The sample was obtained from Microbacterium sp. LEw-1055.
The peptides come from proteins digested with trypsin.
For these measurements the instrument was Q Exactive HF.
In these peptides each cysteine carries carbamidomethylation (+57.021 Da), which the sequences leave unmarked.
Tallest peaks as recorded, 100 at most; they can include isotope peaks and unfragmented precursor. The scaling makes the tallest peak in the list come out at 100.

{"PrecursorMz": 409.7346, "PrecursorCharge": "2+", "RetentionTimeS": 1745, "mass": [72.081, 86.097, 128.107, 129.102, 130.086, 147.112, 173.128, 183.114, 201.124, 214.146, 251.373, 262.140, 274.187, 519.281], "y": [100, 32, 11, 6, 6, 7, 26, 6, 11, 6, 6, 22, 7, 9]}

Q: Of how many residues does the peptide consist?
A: A total of 8 residues.

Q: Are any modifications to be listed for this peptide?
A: Nope.

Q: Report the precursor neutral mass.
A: It comes to 817.455 Da, via (m/z − 1.00728) × 2.

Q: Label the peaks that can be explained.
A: 147.112 [y1]; 262.140 [y2]; 519.281 [y5]; 201.124 [b2]; 129.102 [y1-H2O]; 130.086 [y1-NH3]; 183.114 [b2-H2O]; 173.128 [a2]; 72.081 [imm V]; 86.097 [imm L/I]

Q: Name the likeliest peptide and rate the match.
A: VTVSGIDK (prob. 99%)